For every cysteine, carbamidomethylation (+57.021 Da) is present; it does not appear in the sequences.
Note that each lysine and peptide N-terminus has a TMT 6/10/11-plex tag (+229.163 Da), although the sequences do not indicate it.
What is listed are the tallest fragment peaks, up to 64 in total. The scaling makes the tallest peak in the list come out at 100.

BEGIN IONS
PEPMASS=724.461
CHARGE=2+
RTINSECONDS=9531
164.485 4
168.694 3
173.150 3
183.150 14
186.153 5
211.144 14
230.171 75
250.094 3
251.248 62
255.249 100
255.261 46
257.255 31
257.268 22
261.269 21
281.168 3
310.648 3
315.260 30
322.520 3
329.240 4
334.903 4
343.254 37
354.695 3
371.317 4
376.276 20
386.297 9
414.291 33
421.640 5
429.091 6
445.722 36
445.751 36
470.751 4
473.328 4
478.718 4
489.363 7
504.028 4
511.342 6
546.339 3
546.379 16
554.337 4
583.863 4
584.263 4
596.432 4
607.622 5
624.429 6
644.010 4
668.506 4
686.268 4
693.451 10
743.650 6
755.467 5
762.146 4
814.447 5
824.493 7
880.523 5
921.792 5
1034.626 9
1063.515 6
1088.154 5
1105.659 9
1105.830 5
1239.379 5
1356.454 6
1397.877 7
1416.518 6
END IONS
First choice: LAPIMFGLK (prob. 0.99)
PTMs: only the fixed ones | Molecular formula: C64[13C]8H120N12[15N]2O14S | Calculated mass: 1446.9038 Da | Cleavages seen: 8 of 8 | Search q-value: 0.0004 | Precursor neutral mass: 1446.907 Da | Stretches of unproven order: none
Marked peaks: 376.276 -> y1, 489.363 -> y2, 546.379 -> y3, 693.451 -> y4, 824.493 -> y5, 1034.626 -> y7, 1105.659 -> y8, 343.254 -> b1, 414.291 -> b2, 511.342 -> b3, 624.429 -> b4, 755.467 -> b5, 315.260 -> a1, 386.297 -> a2, 596.432 -> a4, 230.171 -> cleaved tag

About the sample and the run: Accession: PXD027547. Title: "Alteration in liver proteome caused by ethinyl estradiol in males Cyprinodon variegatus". The origin of the sample is Cyprinodon variegatus. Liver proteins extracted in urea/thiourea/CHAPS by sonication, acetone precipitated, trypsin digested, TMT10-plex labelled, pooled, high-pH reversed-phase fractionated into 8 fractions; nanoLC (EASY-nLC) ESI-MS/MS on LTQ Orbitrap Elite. Conditions of this sample: run type: fraction series; material: liver; sex: male; TMT mix: 5 ethinyl estradiol 100 ng/L pools and 5 solvent control (DMSO) pools; time: 7 days exposure. Digestion was done with trypsin. Instrument used: LTQ Orbitrap Elite.